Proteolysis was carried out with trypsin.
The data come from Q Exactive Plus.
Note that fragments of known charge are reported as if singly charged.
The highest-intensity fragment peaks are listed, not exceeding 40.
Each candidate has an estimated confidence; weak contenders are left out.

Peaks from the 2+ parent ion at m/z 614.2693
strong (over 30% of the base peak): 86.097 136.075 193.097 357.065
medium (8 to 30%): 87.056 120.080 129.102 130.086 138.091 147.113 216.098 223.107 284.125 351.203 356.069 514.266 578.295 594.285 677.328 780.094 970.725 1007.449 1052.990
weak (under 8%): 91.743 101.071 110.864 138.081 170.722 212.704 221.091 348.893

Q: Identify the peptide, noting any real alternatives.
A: GYNTDYYGFK
Estimated probability: 99%

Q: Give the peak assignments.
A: imm(N) = 87.056; imm(F) = 120.080; y1-H2O = 129.102; y1-NH3 = 130.086; imm(Y) = 136.075; y1 = 147.113; a2 = 193.097; internal NT = 216.098; b2 = 221.091; y3 = 351.203; y4 = 514.266; y5 = 677.328; y8 = 1007.449